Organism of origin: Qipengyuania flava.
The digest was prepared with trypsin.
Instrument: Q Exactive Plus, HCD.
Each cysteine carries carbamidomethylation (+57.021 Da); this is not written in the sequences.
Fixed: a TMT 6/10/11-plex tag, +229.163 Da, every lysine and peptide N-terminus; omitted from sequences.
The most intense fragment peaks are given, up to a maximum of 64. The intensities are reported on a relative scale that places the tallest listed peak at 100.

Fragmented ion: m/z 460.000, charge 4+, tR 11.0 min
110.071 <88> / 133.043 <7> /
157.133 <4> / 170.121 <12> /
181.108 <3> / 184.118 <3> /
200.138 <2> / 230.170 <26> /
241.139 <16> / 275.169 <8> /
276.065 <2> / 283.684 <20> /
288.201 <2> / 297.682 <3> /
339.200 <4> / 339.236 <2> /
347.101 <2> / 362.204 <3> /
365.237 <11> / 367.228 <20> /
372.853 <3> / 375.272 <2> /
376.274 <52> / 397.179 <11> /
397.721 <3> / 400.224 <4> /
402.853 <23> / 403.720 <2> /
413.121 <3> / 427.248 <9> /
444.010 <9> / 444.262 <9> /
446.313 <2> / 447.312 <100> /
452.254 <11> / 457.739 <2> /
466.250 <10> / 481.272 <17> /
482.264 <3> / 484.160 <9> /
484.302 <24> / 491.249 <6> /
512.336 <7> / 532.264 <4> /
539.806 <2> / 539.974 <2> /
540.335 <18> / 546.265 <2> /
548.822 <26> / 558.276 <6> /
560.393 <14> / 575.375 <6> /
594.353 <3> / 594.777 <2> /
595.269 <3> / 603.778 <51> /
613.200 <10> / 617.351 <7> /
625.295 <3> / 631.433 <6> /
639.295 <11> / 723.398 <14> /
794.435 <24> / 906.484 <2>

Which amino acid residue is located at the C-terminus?
Lysine (K).

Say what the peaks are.
y2 447.31; imm. H 110.07; y1 376.27; b8++ 603.78; intact tag 230.17; b5 794.44; b8+++ 402.85; b1 367.23; b2 481.27; b2++ 241.14; y3 560.39; b4 723.40; b9++ 639.30; b6++ 466.25; internal-AHCD 484.16; imm. C(cam) 133.04; y4 631.43; b8-NH3++ 595.27; b4++ 362.20; internal-HCD 413.12; b3 594.35; b1++ 184.12; b3++ 297.68; b5++ 397.72; b7++ 546.27; internal-CDA 347.10; b8-H2O++ 594.78; internal-CD 276.07; y6 906.48; a1 339.24; b6-NH3++ 457.74

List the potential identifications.
#1 HNIEAHCDALAK (99%)